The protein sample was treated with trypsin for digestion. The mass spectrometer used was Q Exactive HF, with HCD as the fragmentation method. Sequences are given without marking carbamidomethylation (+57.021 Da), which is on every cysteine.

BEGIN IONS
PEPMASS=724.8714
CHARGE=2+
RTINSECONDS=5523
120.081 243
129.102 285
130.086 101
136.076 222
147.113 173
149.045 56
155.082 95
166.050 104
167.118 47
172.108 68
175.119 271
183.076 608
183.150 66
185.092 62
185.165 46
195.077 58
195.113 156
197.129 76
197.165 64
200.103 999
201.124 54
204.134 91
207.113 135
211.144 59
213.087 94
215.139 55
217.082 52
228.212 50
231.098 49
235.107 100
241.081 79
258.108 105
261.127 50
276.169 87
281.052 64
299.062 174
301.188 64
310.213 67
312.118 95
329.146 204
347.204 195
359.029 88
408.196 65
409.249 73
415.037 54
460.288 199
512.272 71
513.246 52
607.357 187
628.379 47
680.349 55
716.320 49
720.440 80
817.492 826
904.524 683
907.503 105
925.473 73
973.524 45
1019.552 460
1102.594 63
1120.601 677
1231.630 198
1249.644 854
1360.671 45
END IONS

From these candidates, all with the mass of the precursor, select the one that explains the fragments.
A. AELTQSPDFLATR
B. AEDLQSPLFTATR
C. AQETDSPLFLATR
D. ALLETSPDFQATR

(C)

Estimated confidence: high, 99%
Matched peaks: {"175.119": "y1", "276.169": "y2", "347.204": "y3", "460.288": "y4", "607.357": "y5", "720.440": "y6", "817.492": "y7", "409.249": "y7²⁺", "904.524": "y8", "1019.552": "y9", "1120.601": "y10", "1249.644": "y11", "200.103": "b2", "329.146": "b3", "1102.594": "y10-H2O", "1231.630": "y11-H2O", "1360.671": "y12-NH3", "680.349": "y12-H2O²⁺", "183.076": "b2-NH3", "312.118": "b3-NH3", "172.108": "a2", "183.150": "PL-CO internal", "185.092": "SP internal", "211.144": "PL internal", "213.087": "ET-H2O internal", "217.082": "TD internal", "231.098": "ET internal", "258.108": "QE internal", "120.081": "imm(F)"}